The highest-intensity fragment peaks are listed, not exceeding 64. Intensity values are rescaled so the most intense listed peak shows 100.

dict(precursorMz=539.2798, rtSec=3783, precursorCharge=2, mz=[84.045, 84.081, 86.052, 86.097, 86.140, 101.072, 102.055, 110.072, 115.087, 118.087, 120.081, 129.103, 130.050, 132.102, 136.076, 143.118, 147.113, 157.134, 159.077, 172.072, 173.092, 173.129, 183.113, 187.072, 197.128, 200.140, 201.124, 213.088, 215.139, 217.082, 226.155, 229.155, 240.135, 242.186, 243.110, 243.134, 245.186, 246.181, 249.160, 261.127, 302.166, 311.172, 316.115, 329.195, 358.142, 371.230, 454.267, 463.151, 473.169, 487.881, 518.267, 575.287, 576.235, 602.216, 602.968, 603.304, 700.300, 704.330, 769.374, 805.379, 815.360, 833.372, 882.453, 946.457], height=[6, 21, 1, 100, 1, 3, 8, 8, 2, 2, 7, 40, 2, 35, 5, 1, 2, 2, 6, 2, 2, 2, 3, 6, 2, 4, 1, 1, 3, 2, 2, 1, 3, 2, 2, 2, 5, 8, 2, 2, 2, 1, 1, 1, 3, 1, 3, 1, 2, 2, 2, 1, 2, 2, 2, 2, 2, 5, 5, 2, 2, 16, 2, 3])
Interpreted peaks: [(132.102, "y1 +L"), (245.186, "y2 +I"), (371.230, "b3 +KEL"), (518.267, "b4 +M[Oxidation]"), (575.287, "b5 +G"), (704.330, "b6 +E"), (833.372, "b7 +E"), (946.457, "b8 +I"), (240.135, "b2-H2O"), (454.267, "b4-CH4SO"), (769.374, "b7-CH4SO"), (815.360, "b7-H2O"), (882.453, "b8-CH4SO"), (805.379, "a7"), (159.077, "int. GE-CO"), (187.072, "int. GE"), (215.139, "int. EL-CO"), (243.134, "int. EL"), (261.127, "int. LM[Oxidation]"), (316.115, "int. GEE"), (463.151, "int. M[Oxidation]GEE"), (84.045, "imm. E-H2O"), (84.081, "imm. K-NH3"), (86.097, "imm. L/I"), (102.055, "imm. E")]
Likeliest peptide: KELM[Oxidation]GEEIL
Assignment confidence: almost certain
Molecular formula: C46H80N10O17S | Precursor mass error: +2.5 ppm | Intensity explained: 64% | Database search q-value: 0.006 | Precursor neutral mass: 1076.545 Da

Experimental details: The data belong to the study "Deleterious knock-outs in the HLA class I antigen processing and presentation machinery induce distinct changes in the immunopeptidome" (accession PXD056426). The sample originates from Homo sapiens. HLA-I complexes immunoprecipitated with cross-linked W6/32 antibody from 10^8 cells, C18 desalting, iRT spike-in; Easy-nLC 1200 with 450 mm C18 column, 120 min gradient, Q Exactive HF-X, DDA Top20 and DIA. Sample details: strain: HAP1; material: cultured cells; extract: HLA class I immunopeptides (W6/32 immunoprecipitation). The peptides were measured without protease digestion. The data were collected using HCD fragmentation.